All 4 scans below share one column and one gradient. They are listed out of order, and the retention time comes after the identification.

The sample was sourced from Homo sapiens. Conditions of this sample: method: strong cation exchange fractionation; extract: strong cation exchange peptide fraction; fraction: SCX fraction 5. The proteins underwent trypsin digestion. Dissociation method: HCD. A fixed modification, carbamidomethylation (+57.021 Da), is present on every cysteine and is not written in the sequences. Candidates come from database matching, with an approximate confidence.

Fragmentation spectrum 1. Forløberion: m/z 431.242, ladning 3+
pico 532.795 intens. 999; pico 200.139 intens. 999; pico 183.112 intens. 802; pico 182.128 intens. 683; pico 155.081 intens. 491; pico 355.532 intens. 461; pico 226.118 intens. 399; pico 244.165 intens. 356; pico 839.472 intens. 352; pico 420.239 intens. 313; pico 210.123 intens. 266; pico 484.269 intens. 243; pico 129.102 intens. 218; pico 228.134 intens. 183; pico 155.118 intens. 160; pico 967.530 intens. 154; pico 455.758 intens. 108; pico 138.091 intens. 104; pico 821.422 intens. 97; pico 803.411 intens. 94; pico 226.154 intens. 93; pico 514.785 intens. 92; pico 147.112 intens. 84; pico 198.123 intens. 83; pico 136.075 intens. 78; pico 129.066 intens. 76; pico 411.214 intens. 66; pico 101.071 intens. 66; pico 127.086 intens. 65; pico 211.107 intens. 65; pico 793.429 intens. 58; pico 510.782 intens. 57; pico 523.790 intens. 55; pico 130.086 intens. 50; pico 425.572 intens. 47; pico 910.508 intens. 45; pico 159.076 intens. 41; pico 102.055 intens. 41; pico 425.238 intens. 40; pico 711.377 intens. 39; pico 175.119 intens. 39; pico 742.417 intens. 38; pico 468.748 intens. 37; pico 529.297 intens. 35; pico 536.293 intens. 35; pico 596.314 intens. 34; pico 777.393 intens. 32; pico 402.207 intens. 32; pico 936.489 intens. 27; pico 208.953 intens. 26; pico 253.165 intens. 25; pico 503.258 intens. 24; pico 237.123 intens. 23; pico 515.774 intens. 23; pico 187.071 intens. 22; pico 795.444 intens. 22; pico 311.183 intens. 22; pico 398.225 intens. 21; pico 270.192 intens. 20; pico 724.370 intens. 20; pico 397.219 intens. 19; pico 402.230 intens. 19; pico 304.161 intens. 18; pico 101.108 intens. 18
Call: QVPGAPGRPSTPK, probability 99%
Labelled peaks:
pico 532.795 intens. 999 = y11++; pico 200.139 intens. 999 = a2; pico 183.112 intens. 802 = ?; pico 182.128 intens. 683 = ?; pico 155.081 intens. 491 = internal-PG; pico 355.532 intens. 461 = y11+++; pico 226.118 intens. 399 = internal-PGA; pico 244.165 intens. 356 = y2; pico 839.472 intens. 352 = y8; pico 420.239 intens. 313 = y8++; pico 210.123 intens. 266 = b2-H2O; pico 484.269 intens. 243 = y10++; pico 129.102 intens. 218 = y1-H2O; pico 228.134 intens. 183 = b2; pico 155.118 intens. 160 = ?; pico 967.530 intens. 154 = y10; pico 455.758 intens. 108 = y9++; pico 138.091 intens. 104 = ?; pico 821.422 intens. 97 = ?; pico 803.411 intens. 94 = ?; pico 226.154 intens. 93 = y2-H2O; pico 514.785 intens. 92 = ?; pico 147.112 intens. 84 = y1; pico 198.123 intens. 83 = ?; pico 136.075 intens. 78 = ?; pico 129.066 intens. 76 = internal-GA; pico 411.214 intens. 66 = ?; pico 101.071 intens. 66 = a1; pico 127.086 intens. 65 = internal-PG-CO; pico 211.107 intens. 65 = b2-NH3; pico 793.429 intens. 58 = ?; pico 510.782 intens. 57 = ?; pico 523.790 intens. 55 = y11-H2O++; pico 130.086 intens. 50 = y1-NH3; pico 425.572 intens. 47 = precursor-H2O+++ iso1; pico 910.508 intens. 45 = y9; pico 159.076 intens. 41 = ?; pico 102.055 intens. 41 = ?; pico 425.238 intens. 40 = precursor-H2O+++; pico 711.377 intens. 39 = ?; pico 175.119 intens. 39 = ?; pico 742.417 intens. 38 = y7; pico 468.748 intens. 37 = ?; pico 529.297 intens. 35 = y5; pico 536.293 intens. 35 = internal-PGAPGR; pico 596.314 intens. 34 = internal-PGRPST; pico 777.393 intens. 32 = ?; pico 402.207 intens. 32 = ?; pico 936.489 intens. 27 = ?; pico 208.953 intens. 26 = ?; pico 253.165 intens. 25 = ?; pico 503.258 intens. 24 = ?; pico 237.123 intens. 23 = ?; pico 515.774 intens. 23 = b11-H2O++; pico 187.071 intens. 22 = ?; pico 795.444 intens. 22 = ?; pico 311.183 intens. 22 = internal-PGR; pico 398.225 intens. 21 = ?; pico 270.192 intens. 20 = ?; pico 724.370 intens. 20 = ?; pico 397.219 intens. 19 = ?; pico 402.230 intens. 19 = ?; pico 304.161 intens. 18 = ?; pico 101.108 intens. 18 = imm(K)
RT (min): 22.6

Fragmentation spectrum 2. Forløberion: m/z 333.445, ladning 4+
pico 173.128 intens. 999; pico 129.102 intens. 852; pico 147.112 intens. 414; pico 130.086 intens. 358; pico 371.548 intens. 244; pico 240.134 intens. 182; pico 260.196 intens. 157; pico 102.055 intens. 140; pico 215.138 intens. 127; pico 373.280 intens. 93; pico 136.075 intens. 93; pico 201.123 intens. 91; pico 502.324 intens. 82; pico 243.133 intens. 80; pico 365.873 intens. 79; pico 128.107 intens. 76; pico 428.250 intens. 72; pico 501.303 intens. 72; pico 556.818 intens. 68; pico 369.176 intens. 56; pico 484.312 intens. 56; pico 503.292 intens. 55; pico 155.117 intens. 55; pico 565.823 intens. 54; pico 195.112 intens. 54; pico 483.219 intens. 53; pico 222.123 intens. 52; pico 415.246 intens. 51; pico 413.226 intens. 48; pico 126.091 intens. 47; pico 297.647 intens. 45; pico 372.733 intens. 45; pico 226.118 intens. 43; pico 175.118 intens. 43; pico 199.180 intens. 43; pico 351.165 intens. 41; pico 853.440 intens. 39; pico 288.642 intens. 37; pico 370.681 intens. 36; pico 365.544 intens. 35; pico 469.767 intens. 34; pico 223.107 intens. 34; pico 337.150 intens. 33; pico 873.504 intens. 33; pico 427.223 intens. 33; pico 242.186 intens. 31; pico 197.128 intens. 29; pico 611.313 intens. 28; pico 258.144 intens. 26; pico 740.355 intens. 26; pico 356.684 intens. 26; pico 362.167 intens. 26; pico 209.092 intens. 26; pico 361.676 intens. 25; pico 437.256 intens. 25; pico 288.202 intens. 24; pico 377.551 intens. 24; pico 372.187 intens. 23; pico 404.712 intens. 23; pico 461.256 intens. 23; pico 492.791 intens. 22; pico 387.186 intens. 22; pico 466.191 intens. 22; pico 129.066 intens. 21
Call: SLEKENKELLK, probability 99%
Labelled peaks:
pico 173.128 intens. 999 = a2; pico 129.102 intens. 852 = y1-H2O; pico 147.112 intens. 414 = y1; pico 130.086 intens. 358 = y1-NH3; pico 371.548 intens. 244 = ?; pico 240.134 intens. 182 = internal-EK-H2O; pico 260.196 intens. 157 = y2; pico 102.055 intens. 140 = imm(E); pico 215.138 intens. 127 = internal-LE-CO; pico 373.280 intens. 93 = y3; pico 136.075 intens. 93 = ?; pico 201.123 intens. 91 = b2; pico 502.324 intens. 82 = y4; pico 243.133 intens. 80 = internal-LE; pico 365.873 intens. 79 = ?; pico 128.107 intens. 76 = ?; pico 428.250 intens. 72 = y7-H2O++; pico 501.303 intens. 72 = y8++; pico 556.818 intens. 68 = y9-H2O++; pico 369.176 intens. 56 = internal-EKE-H2O; pico 484.312 intens. 56 = y4-H2O; pico 503.292 intens. 55 = ?; pico 155.117 intens. 55 = ?; pico 565.823 intens. 54 = y9++; pico 195.112 intens. 54 = ?; pico 483.219 intens. 53 = ?; pico 222.123 intens. 52 = ?; pico 415.246 intens. 51 = y10+++; pico 413.226 intens. 48 = ?; pico 126.091 intens. 47 = ?; pico 297.647 intens. 45 = ?; pico 372.733 intens. 45 = y6++; pico 226.118 intens. 43 = ?; pico 175.118 intens. 43 = ?; pico 199.180 intens. 43 = ?; pico 351.165 intens. 41 = ?; pico 853.440 intens. 39 = ?; pico 288.642 intens. 37 = ?; pico 370.681 intens. 36 = ?; pico 365.544 intens. 35 = ?; pico 469.767 intens. 34 = ?; pico 223.107 intens. 34 = ?; pico 337.150 intens. 33 = ?; pico 873.504 intens. 33 = y7; pico 427.223 intens. 33 = ?; pico 242.186 intens. 31 = y2-H2O; pico 197.128 intens. 29 = ?; pico 611.313 intens. 28 = ?; pico 258.144 intens. 26 = internal-EK; pico 740.355 intens. 26 = ?; pico 356.684 intens. 26 = ?; pico 362.167 intens. 26 = ?; pico 209.092 intens. 26 = ?; pico 361.676 intens. 25 = ?; pico 437.256 intens. 25 = y7++; pico 288.202 intens. 24 = ?; pico 377.551 intens. 24 = y9+++; pico 372.187 intens. 23 = internal-KEN; pico 404.712 intens. 23 = ?; pico 461.256 intens. 23 = ?; pico 492.791 intens. 22 = y8-NH3++; pico 387.186 intens. 22 = internal-EKE; pico 466.191 intens. 22 = ?; pico 129.066 intens. 21 = ?
RT (min): 23.3

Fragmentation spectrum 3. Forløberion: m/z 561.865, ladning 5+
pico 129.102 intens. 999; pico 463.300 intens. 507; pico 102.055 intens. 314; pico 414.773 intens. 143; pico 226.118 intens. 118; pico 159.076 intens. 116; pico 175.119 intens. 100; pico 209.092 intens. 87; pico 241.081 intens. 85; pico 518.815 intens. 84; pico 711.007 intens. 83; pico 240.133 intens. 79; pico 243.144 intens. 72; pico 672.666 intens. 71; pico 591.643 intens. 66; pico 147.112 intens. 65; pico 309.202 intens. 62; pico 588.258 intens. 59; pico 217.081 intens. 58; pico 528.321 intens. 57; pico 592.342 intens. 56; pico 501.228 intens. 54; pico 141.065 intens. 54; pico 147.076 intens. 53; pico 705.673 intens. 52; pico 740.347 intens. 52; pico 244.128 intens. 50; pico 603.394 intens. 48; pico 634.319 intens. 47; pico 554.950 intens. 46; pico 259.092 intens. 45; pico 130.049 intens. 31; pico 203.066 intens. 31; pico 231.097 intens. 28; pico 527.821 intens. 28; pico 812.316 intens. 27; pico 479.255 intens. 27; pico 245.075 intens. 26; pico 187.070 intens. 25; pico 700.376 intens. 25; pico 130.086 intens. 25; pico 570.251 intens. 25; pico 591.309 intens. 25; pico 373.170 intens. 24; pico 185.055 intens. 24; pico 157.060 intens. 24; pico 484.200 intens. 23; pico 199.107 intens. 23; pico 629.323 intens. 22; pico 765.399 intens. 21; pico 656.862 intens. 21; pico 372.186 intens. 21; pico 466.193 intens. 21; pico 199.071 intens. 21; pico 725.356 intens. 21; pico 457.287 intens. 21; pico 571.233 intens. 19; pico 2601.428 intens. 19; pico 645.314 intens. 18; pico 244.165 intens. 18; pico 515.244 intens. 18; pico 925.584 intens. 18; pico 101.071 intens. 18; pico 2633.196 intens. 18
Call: NKEESSDDEDKESEEEPPKKTAKR, probability 99%
Labelled peaks:
pico 129.102 intens. 999 = ?; pico 463.300 intens. 507 = y8++; pico 102.055 intens. 314 = imm(E); pico 414.773 intens. 143 = y7++; pico 226.118 intens. 118 = b2-NH3; pico 159.076 intens. 116 = ?; pico 175.119 intens. 100 = y1; pico 209.092 intens. 87 = ?; pico 241.081 intens. 85 = ?; pico 518.815 intens. 84 = y9-H2O++; pico 711.007 intens. 83 = y18+++; pico 240.133 intens. 79 = ?; pico 243.144 intens. 72 = b2; pico 672.666 intens. 71 = y17+++; pico 591.643 intens. 66 = ?; pico 147.112 intens. 65 = ?; pico 309.202 intens. 62 = y8+++; pico 588.258 intens. 59 = b5; pico 217.081 intens. 58 = ?; pico 528.321 intens. 57 = ?; pico 592.342 intens. 56 = y10++; pico 501.228 intens. 54 = b4; pico 141.065 intens. 54 = ?; pico 147.076 intens. 53 = ?; pico 705.673 intens. 52 = ?; pico 740.347 intens. 52 = ?; pico 244.128 intens. 50 = ?; pico 603.394 intens. 48 = y5; pico 634.319 intens. 47 = y16+++; pico 554.950 intens. 46 = ?; pico 259.092 intens. 45 = ?; pico 130.049 intens. 31 = ?; pico 203.066 intens. 31 = ?; pico 231.097 intens. 28 = ?; pico 527.821 intens. 28 = y9++; pico 812.316 intens. 27 = ?; pico 479.255 intens. 27 = ?; pico 245.075 intens. 26 = ?; pico 187.070 intens. 25 = ?; pico 700.376 intens. 25 = y12++; pico 130.086 intens. 25 = ?; pico 570.251 intens. 25 = b5-H2O; pico 591.309 intens. 25 = y15+++; pico 373.170 intens. 24 = internal-EDK; pico 185.055 intens. 24 = ?; pico 157.060 intens. 24 = ?; pico 484.200 intens. 23 = b4-NH3; pico 199.107 intens. 23 = ?; pico 629.323 intens. 22 = ?; pico 765.399 intens. 21 = ?; pico 656.862 intens. 21 = y11++; pico 372.186 intens. 21 = b3; pico 466.193 intens. 21 = ?; pico 199.071 intens. 21 = ?; pico 725.356 intens. 21 = ?; pico 457.287 intens. 21 = y4-H2O; pico 571.233 intens. 19 = b5-NH3; pico 2601.428 intens. 19 = ?; pico 645.314 intens. 18 = ?; pico 244.165 intens. 18 = ?; pico 515.244 intens. 18 = ?; pico 925.584 intens. 18 = y8; pico 101.071 intens. 18 = ?; pico 2633.196 intens. 18 = ?
RT (min): 18.6

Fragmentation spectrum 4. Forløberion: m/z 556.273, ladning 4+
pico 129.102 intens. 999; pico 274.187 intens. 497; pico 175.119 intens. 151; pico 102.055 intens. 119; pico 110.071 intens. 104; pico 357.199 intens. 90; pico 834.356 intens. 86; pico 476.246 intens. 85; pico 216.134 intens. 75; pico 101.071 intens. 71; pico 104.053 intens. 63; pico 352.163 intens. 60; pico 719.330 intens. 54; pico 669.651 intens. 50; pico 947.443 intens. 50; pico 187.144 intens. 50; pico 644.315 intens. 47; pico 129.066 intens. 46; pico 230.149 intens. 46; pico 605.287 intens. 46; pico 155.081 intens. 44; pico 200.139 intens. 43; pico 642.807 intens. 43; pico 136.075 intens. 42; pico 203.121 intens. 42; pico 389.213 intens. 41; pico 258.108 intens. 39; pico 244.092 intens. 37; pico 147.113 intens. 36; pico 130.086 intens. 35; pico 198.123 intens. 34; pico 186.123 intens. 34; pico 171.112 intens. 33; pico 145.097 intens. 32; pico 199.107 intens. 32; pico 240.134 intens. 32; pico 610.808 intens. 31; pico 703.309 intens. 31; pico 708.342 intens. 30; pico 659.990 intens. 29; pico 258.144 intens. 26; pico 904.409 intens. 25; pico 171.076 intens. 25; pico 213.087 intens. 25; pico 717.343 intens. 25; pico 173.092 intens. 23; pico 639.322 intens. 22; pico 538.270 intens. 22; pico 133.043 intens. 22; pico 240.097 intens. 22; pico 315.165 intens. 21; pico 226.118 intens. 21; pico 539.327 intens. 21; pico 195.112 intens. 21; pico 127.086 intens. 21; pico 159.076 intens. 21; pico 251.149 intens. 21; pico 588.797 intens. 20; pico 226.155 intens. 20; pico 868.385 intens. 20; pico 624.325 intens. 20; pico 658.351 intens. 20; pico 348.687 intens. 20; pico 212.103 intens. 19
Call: SKAKDQMEQTKIDNESDVR, probability 99%
Labelled peaks:
pico 129.102 intens. 999 = ?; pico 274.187 intens. 497 = y2; pico 175.119 intens. 151 = y1; pico 102.055 intens. 119 = imm(E); pico 110.071 intens. 104 = ?; pico 357.199 intens. 90 = ?; pico 834.356 intens. 86 = y7; pico 476.246 intens. 85 = y4; pico 216.134 intens. 75 = b2; pico 101.071 intens. 71 = imm(Q); pico 104.053 intens. 63 = imm(M); pico 352.163 intens. 60 = ?; pico 719.330 intens. 54 = y6; pico 669.651 intens. 50 = y17+++; pico 947.443 intens. 50 = y8; pico 187.144 intens. 50 = ?; pico 644.315 intens. 47 = y11-NH3++; pico 129.066 intens. 46 = ?; pico 230.149 intens. 46 = ?; pico 605.287 intens. 46 = y5; pico 155.081 intens. 44 = ?; pico 200.139 intens. 43 = ?; pico 642.807 intens. 43 = ?; pico 136.075 intens. 42 = ?; pico 203.121 intens. 42 = ?; pico 389.213 intens. 41 = y3; pico 258.108 intens. 39 = ?; pico 244.092 intens. 37 = ?; pico 147.113 intens. 36 = ?; pico 130.086 intens. 35 = ?; pico 198.123 intens. 34 = b2-H2O; pico 186.123 intens. 34 = ?; pico 171.112 intens. 33 = ?; pico 145.097 intens. 32 = ?; pico 199.107 intens. 32 = b2-NH3; pico 240.134 intens. 32 = ?; pico 610.808 intens. 31 = ?; pico 703.309 intens. 31 = ?; pico 708.342 intens. 30 = y12-H2O++; pico 659.990 intens. 29 = ?; pico 258.144 intens. 26 = ?; pico 904.409 intens. 25 = y15++; pico 171.076 intens. 25 = ?; pico 213.087 intens. 25 = ?; pico 717.343 intens. 25 = y12++; pico 173.092 intens. 23 = ?; pico 639.322 intens. 22 = ?; pico 538.270 intens. 22 = y9++; pico 133.043 intens. 22 = ?; pico 240.097 intens. 22 = ?; pico 315.165 intens. 21 = internal-AKD; pico 226.118 intens. 21 = ?; pico 539.327 intens. 21 = ?; pico 195.112 intens. 21 = y3++; pico 127.086 intens. 21 = ?; pico 159.076 intens. 21 = ?; pico 251.149 intens. 21 = ?; pico 588.797 intens. 20 = y10++; pico 226.155 intens. 20 = ?; pico 868.385 intens. 20 = ?; pico 624.325 intens. 20 = ?; pico 658.351 intens. 20 = b6; pico 348.687 intens. 20 = ?; pico 212.103 intens. 19 = ?
RT (min): 21.1